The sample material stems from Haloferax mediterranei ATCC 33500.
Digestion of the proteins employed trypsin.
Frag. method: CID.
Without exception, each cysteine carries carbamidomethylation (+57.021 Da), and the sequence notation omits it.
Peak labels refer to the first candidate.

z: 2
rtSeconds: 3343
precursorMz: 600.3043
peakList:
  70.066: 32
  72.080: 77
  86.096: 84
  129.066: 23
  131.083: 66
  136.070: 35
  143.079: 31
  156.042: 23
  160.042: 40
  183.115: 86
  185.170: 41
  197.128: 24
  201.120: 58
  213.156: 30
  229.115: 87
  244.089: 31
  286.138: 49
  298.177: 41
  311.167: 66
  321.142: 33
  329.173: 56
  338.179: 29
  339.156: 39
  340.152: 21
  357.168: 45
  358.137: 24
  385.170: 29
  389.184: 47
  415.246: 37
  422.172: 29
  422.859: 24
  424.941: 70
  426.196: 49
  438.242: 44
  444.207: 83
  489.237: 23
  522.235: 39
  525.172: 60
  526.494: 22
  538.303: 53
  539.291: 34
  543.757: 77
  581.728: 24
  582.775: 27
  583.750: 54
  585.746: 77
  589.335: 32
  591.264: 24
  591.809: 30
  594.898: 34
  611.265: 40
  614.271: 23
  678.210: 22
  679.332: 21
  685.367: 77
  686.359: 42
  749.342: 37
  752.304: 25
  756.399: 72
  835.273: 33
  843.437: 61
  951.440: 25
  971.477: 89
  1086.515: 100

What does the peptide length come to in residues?
11 residues.

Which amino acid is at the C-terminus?
Arginine, R.

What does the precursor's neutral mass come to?
Subtract 1.00728 from the m/z and multiply the result by 2: 1198.594 Da.

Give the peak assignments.
ion	m/z
y2	338.179
y4	538.303
y5	685.367
y6	756.399
y7	843.437
y9	971.477
y10	1086.515
y10(2+)	543.757
b2	229.115
b3	286.138
b4	357.168
b5	444.207
b5-18	426.196
a2	201.120
immonium V	72.080
immonium L/I	86.096

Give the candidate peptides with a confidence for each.
#1 LDGASAFTVYR (prob. 99%)

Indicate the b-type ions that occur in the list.
b2, b3, b4 and b5.